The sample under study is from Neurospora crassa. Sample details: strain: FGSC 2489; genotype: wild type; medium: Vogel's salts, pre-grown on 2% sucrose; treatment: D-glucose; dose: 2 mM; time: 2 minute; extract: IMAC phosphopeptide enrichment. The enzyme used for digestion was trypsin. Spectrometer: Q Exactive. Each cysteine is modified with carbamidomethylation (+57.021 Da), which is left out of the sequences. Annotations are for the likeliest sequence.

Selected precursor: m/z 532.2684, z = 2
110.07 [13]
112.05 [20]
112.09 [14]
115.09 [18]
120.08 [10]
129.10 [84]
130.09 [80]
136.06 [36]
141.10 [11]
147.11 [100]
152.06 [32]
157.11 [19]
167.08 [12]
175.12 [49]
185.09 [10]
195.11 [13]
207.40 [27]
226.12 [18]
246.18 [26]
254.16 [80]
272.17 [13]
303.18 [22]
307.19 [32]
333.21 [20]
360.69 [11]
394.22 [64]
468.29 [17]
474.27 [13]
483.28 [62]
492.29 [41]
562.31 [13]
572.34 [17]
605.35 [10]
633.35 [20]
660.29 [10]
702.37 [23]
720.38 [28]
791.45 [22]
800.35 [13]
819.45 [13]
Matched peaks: y1 +K 147.11 | y2 +V 246.18 | y3 +S 333.21 | y6 +PAA 572.34 | b2 +RP 254.16 | b6 660.29 | y1-H2O 129.10 | y1-NH3 130.09 | b3-H2O 307.19 | b4-H3PO4 394.22 | b6-H3PO4 562.31 | b7-H3PO4 633.35 | b8-H3PO4 720.38 | b8-H2O 800.35 | b8-H3PO4++ 360.69 | b9-H3PO4 819.45 | p-H3PO4++ 483.28 | imm R-NH3 112.09
Peptide call: RPAS(+79.97)PAASVK (confident, 99%)
Mods: phosphorylation on S4; Precursor error: -0.1 ppm; Share of listed intensity explained: 60%; Backbone bonds with an ion: 6 of 9; Organism: Neurospora crassa; Observed mass: 1062.522 Da; Stretches of unproven order: R1-P2, A3-S4, P5-A6